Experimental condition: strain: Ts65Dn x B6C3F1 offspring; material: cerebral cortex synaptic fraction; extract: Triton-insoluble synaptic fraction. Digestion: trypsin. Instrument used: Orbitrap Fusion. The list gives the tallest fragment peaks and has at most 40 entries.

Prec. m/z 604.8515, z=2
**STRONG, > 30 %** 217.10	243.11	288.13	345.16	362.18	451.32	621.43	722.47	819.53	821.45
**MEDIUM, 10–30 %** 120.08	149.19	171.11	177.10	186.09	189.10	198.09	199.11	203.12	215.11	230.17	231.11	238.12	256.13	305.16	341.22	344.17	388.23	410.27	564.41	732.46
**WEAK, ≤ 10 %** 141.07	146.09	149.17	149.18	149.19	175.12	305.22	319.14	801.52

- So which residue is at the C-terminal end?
  Lysine, K.

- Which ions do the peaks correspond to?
  imm(F) 120.08
int. GL 171.11
b3 186.09
int. PT 199.11
a4 215.11
int. PTG-H2O 238.12
b4 243.11
int. PTG 256.13
whole tag 305.22
y5(2+) 410.27
y1 451.32
y2 564.41
y3 621.43
y4 722.47
y5-H2O 801.52
y5 819.53

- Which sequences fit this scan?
  GGAGFPTGLK[+304.2071]
Confidence in the match: high, 99%

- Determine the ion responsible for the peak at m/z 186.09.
  m/z 186.09 is b3: the first 3 residues (GGA), charge 1+.